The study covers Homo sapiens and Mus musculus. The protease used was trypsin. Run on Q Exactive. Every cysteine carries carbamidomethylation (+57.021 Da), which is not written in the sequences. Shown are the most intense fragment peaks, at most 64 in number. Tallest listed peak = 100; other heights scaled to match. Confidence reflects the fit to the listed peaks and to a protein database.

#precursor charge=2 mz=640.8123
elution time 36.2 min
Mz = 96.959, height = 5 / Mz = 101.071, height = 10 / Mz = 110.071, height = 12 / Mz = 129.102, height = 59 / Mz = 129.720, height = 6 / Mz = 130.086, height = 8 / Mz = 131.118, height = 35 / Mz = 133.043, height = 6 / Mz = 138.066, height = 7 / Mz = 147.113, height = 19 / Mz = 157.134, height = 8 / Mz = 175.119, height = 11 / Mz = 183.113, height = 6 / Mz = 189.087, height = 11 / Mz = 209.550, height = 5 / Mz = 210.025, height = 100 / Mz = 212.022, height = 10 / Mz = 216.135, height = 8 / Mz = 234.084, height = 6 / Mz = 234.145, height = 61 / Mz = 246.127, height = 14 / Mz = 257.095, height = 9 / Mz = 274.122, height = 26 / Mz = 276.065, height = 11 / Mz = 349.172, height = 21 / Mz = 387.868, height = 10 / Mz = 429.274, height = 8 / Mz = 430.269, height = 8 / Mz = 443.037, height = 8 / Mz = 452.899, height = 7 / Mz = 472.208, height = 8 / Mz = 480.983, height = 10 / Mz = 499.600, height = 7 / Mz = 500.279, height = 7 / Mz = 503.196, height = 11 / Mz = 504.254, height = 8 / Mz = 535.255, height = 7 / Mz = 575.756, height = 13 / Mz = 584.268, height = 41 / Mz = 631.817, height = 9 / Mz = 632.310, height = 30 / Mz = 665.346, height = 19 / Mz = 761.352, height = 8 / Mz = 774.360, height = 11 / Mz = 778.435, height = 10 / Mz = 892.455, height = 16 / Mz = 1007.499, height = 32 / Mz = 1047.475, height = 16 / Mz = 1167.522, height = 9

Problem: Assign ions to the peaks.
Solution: 147.113 (y1+); 234.145 (y2+); 349.172 (y3+); 665.346 (y6+); 778.435 (y7+); 1007.499 (y9+); 504.254 (y9++); 1167.522 (y10+); 584.268 (y10++); 274.122 (b2+); 503.196 (b4+); 1047.475 (b9+); 129.102 (y1-H2O+); 130.086 (y1-NH3+); 216.135 (y2-H2O+); 575.756 (y10-NH3++); 246.127 (a2+); 189.087 (internal ST); 276.065 (internal CD); 430.269 (internal LSTK); 133.043 (imm(C(cam)))

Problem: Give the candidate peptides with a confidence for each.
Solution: {"LCDNLSTKN(+0.98)SK": 0.99}

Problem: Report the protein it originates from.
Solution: Vitamin D-binding protein (GC, P02774, Homo sapiens), residues 285 to 295; number of other genes with the same peptide: 1.

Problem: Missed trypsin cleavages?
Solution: The chain stayed uncut after K8, which makes 1.

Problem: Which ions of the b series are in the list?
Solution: b2, b4 and b9.